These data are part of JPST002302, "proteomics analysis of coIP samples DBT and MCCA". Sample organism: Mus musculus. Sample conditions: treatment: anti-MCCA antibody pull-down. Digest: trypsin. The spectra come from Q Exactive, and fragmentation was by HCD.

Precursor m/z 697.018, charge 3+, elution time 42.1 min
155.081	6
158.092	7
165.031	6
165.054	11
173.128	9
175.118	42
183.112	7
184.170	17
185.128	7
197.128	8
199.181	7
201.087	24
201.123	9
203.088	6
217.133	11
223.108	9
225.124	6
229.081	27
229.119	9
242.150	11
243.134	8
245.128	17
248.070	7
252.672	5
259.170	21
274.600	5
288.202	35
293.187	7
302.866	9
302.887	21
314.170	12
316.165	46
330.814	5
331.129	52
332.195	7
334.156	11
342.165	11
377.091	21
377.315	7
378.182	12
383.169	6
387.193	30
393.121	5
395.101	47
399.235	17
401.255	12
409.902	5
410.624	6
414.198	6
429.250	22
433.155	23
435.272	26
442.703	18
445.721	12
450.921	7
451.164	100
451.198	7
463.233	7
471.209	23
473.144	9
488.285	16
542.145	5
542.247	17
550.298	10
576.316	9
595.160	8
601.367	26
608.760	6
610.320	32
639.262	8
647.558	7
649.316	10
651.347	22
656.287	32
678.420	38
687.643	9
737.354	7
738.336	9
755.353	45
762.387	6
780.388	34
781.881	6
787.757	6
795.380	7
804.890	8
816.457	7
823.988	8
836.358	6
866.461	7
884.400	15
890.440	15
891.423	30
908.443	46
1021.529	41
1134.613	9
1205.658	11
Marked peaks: 175.118: y1 +R | 288.202: y2 +L | 435.272: y3 +F | 550.298: y4 +D | 651.347: y5 +T | 780.388: y6 +E | 908.443: y7 +Q | 1021.529: y8 +I | 1134.613: y9 +L | 1205.658: y10 +A | 229.081: b2 +(+26.02)-SD | 342.165: b3 +L | 471.209: b4 +E | 542.247: b5 +A | 656.287: b6 +N | 755.353: b7 +V | 884.400: b8 +E | 158.092: y1-NH3 | 762.387: y6-H2O | 890.440: y7-H2O | 891.423: y7-NH3 | 445.721: y7-H2O^2+ | 639.262: b6-NH3 | 737.354: b7-H2O | 738.336: b7-NH3 | 201.087: a2 | 314.170: a3 | 414.198: int(EANV)
Ranked matches:
* (+26.02)-SDLEANVEALIQETDFLR, probability 65%